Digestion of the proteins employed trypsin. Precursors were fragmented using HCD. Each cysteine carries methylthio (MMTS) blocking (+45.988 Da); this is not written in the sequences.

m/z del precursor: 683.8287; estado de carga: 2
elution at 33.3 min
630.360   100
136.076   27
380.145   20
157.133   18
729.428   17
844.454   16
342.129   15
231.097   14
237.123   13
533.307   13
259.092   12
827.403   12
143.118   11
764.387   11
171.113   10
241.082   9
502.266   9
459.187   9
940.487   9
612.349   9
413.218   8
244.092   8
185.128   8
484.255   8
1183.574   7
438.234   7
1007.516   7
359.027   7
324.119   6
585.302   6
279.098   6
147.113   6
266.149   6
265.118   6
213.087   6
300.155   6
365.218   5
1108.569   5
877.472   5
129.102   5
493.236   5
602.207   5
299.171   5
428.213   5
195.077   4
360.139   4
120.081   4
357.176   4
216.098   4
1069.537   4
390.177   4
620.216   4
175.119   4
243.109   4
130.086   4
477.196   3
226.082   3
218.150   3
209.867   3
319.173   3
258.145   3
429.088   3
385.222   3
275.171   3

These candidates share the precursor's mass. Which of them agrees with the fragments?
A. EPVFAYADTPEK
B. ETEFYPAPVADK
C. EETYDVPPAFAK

Chosen: C (EETYDVPPAFAK).

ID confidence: high
Labelled peaks: 120.081 (immonium F); 129.102 (y1-H2O); 130.086 (y1-NH3); 136.076 (immonium Y); 147.113 (y1); 218.150 (y2); 231.097 (a2); 237.123 (TY-CO internal); 241.082 (b2-H2O); 259.092 (b2); 265.118 (TY internal); 266.149 (PPA internal); 279.098 (YD internal); 342.129 (b3-H2O); 360.139 (b3); 365.218 (y3); 380.145 (TYD internal); 413.218 (PPAF internal); 484.255 (PPAFA internal); 533.307 (y5); 620.216 (b5-H2O); 630.360 (y6); 729.428 (y7); 844.454 (y8); 1007.516 (y9); 1108.569 (y10)
Likely interfering peptide: ALNEINQFYQK (2+, m/z 684.36): 185.128 (b2); 275.171 (y2); 299.171 (b3); 428.213 (b4); 438.234 (y3); 585.302 (y4); 827.403 (y6); 940.487 (y7); 1069.537 (y8); 1183.574 (y9)